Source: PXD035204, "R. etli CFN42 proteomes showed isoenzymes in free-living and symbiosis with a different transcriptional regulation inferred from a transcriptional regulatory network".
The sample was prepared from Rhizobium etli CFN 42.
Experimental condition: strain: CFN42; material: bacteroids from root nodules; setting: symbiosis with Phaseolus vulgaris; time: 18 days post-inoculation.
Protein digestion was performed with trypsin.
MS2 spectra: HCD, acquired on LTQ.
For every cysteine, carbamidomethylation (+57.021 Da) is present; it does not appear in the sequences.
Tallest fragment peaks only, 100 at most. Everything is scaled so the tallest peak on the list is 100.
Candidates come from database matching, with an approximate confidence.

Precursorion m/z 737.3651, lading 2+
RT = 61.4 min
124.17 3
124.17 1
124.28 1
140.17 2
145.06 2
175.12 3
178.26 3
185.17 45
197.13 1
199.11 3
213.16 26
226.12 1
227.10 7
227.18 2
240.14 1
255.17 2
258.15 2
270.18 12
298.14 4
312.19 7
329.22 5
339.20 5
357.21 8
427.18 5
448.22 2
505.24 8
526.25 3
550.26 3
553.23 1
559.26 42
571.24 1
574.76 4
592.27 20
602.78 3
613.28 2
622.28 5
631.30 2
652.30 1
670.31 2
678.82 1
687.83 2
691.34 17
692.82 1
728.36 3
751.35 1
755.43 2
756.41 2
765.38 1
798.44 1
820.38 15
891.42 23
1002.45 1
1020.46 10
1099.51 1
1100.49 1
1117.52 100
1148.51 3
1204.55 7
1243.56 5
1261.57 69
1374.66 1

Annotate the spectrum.
int. GS at 145.06, y1 at 175.12, a2 at 185.17, int. PE-CO at 199.11, b2 at 213.16, int. PE at 227.10, int. IGS-H2O at 240.14, int. IGS at 258.15, b3 at 270.18, int. PEA at 298.14, a4 at 329.22, b4-H2O at 339.20, b4 at 357.21, int. PEAE at 427.18, y4 at 448.22, y5 at 505.24, int. PEAEV at 526.25, y11-H2O^2+ at 550.26, y11^2+ at 559.26, y6 at 592.27, y12^2+ at 602.78, int. PEAEVS at 613.28, y13-H2O^2+ at 622.28, y14-H2O^2+ at 678.82, y14^2+ at 687.83, y7 at 691.34, parent-H2O^2+ at 728.36, b8-H2O at 765.38, y8 at 820.38, y9 at 891.42, y10-H2O at 1002.45, y10 at 1020.46, y11-H2O at 1099.51, y11-NH3 at 1100.49, y11 at 1117.52, y12 at 1204.55, y13-H2O at 1243.56, y13 at 1261.57, y14 at 1374.66

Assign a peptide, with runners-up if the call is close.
{"VIGSPEAEVSGGSER": "99%"}

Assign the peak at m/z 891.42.
The peak at m/z 891.42 is assigned to y9, which represents the last 9 residues (AEVSGGSER), charge 1+.